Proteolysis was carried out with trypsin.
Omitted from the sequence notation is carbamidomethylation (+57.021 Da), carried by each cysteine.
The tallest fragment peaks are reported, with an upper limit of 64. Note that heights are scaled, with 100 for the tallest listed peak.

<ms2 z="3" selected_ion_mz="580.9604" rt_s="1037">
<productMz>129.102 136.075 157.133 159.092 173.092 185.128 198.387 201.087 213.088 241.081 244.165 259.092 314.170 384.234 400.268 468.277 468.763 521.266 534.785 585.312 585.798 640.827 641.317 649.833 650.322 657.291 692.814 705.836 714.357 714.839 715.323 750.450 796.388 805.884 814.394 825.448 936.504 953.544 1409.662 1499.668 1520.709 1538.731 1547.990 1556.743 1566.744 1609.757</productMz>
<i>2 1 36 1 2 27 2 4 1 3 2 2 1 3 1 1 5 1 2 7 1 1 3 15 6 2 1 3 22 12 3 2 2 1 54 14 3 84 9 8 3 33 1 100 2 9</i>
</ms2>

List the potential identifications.
LAEEETDWPNRRPK 99%

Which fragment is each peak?
y1-H2O+: 129.102
a2+: 157.133
imm W: 159.092
internal AE-CO: 173.092
b2+: 185.128
internal AE: 201.087
internal EE-H2O: 241.081
y2+: 244.165
internal EE: 259.092
b3+: 314.170
y6++: 384.234
y3+: 400.268
y7-NH3++: 468.763
y8++: 534.785
y9++: 585.312
y10-H2O++: 640.827
y10-NH3++: 641.317
y10++: 649.833
y11-NH3++: 705.836
y11++: 714.357
y13-NH3++: 805.884
y13++: 814.394
y7+: 953.544
y12-H2O+: 1538.731
y12+: 1556.743
y13-H2O+: 1609.757

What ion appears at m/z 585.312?
The m/z 585.312 peak is y9++, meaning the last 9 residues (TDWPNRRPK), charge 2+.

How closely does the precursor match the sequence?
Calculation gives m/z 580.9603, hence an error of +0.2 ppm.